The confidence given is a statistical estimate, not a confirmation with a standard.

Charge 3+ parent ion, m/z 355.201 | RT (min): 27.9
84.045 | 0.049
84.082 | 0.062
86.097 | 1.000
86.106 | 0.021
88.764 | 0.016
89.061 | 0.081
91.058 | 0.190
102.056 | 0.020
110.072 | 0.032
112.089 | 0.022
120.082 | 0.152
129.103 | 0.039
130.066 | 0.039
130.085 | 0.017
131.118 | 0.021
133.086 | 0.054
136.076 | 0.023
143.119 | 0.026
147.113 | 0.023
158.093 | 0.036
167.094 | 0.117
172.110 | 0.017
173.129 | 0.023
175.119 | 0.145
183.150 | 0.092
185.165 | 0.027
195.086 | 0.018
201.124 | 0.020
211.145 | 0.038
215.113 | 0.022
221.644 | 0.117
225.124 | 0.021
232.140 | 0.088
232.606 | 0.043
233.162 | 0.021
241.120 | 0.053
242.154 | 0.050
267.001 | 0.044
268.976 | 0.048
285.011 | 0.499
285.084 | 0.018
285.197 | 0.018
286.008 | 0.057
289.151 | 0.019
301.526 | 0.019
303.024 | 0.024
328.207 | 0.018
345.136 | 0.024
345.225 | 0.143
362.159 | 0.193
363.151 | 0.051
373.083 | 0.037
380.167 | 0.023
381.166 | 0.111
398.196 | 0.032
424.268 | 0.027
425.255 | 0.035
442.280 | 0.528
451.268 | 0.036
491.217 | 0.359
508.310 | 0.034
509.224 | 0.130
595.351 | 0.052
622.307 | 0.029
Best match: [Carbamidomethyl]-HWQIPLGR
P(correct): 0.70
Alternatives: H[Carbamidomethyl]WQIPLGR (confidence 0.20)
Taxon: Homo sapiens
Measured neutral mass: 1062.581 Da
Identified fragments (first sequence): y1 +R = 175.119, y2 +G = 232.140, y3 +L = 345.225, y4 +P = 442.280, y4++ = 221.644, b1 +[Carbamidomethyl]-H = 195.086, b2 +W = 381.166, b3 +Q = 509.224, b4 +I = 622.307, y1-NH3 = 158.093, y2-NH3 = 215.113, y4-H2O = 424.268, y4-NH3 = 425.255, b2-H2O = 363.151, b3-H2O = 491.217, a1 = 167.094, internal-IP-CO = 183.150, internal-IP = 211.145, imm(Q-NH3) = 84.045, imm(L/I) = 86.097, imm(H) = 110.072

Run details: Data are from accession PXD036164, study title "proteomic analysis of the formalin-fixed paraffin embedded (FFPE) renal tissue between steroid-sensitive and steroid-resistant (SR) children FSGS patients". The biological material was derived from Homo sapiens. Experimental condition: material: kidney biopsy, formalin-fixed paraffin-embedded; clinical group: focal segmental glomerulosclerosis (children). The digest was prepared with trypsin. The spectra come from Q Exactive HF, and fragmentation was by HCD.